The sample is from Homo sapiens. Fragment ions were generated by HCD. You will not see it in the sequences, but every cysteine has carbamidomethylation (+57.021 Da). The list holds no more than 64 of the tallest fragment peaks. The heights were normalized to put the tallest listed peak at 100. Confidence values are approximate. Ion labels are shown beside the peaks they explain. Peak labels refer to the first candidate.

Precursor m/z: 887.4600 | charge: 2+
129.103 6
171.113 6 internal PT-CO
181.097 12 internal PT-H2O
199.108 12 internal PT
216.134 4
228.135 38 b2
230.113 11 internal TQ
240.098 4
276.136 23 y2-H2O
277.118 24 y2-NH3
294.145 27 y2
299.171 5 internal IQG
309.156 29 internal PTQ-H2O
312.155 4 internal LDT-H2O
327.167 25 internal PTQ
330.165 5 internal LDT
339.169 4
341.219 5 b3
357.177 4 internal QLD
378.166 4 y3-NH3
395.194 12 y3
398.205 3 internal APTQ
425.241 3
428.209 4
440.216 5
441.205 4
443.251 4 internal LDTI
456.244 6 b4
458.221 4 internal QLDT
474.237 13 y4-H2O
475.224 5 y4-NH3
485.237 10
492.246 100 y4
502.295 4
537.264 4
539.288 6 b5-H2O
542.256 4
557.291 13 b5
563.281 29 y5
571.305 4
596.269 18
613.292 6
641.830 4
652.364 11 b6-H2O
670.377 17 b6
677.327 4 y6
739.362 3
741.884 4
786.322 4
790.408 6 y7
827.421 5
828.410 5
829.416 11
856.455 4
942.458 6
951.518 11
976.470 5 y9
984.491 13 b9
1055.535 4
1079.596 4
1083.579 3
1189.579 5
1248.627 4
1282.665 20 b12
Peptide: VQLDTIQGELNAPTQF
Chance of being right: 0.99
Molecular formula: C78H124N20O27; Calculated mass: 1772.8945 Da; Intensity explained: 76%; Residues whose order the peaks leave open: V1-Q2, G8-E9, Q15-F16